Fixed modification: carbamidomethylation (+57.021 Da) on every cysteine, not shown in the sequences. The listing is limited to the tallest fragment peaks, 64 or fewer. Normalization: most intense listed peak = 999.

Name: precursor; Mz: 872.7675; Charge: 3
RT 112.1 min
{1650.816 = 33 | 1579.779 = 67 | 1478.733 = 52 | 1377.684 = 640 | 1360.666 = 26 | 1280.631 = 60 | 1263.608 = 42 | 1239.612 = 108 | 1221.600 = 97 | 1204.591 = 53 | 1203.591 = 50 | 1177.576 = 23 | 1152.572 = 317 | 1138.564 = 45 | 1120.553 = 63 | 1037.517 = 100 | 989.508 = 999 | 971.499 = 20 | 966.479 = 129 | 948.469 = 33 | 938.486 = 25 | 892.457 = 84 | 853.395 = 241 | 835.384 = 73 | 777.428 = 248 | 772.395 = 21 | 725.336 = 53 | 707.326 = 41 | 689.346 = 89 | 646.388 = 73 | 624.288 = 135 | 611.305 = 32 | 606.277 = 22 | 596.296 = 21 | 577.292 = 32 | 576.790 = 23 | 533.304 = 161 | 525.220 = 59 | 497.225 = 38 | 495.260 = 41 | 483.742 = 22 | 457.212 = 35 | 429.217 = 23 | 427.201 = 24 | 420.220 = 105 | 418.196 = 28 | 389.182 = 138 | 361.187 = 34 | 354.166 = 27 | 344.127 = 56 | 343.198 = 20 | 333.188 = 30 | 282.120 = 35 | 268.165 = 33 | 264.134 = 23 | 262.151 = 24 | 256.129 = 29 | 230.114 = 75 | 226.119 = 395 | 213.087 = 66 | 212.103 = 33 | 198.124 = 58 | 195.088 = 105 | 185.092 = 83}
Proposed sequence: GHSGWVTQIATTPQYPDMILSASR [secure]
Modifications: none | Elemental formula: C115H178N32O36S | Calculated monoisotopic mass: 2615.2802 Da | Mass error: +0.2 ppm | Bonds covered: 21 of 23 | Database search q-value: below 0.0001 | Residues whose order the peaks leave open: G1-H2, G4-W5
Identified fragments: 989.508 y9, 1377.684 y12, 226.119 int PQ, 1152.572 y10, 777.428 y7, 853.395 b8, 533.304 y5, 389.182 int PQY, 624.288 b6, 966.479 b9, 1239.612 b12, 195.088 b2, 420.220 y4, 1037.517 b10, 1221.600 b23++, 689.346 y12++, 892.457 y8, 185.092 int PD-CO, 230.114 int TQ, 646.388 y6, 835.384 b8-H2O, 1579.779 y14, 213.087 int PD, 1120.553 b11-H2O, 1280.631 y11, 525.220 b5, 198.124 int PQ-CO, 344.127 int PDM, 725.336 b7, 1478.733 y13, 1138.564 b11, 1263.608 y11-NH3, 707.326 b7-H2O, 495.260 y9++, 497.225 a5, 282.120 b3, 457.212 int PDMI, 1650.816 y15, 212.103 int TQ-H2O, 948.469 b9-H2O, 577.292 y10++ iso1, 611.305 b12-H2O++, 333.188 y3, 418.196 b8-H2O++, 354.166 b7-H2O++, 1360.666 y12-NH3, 938.486 a9, 262.151 y2, 427.201 b8++, 576.790 y10++, 606.277 b6-H2O, 483.742 b9++, 596.296 a6, 971.499 y9-H2O, 343.198 int TQI

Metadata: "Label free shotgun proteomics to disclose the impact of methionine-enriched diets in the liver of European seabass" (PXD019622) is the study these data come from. The sample under study is from Dicentrarchus labrax. Recorded for this sample: material: liver; time: 85 days of feeding. Protein cleavage by trypsin. What were the spectra measured on? Q Exactive.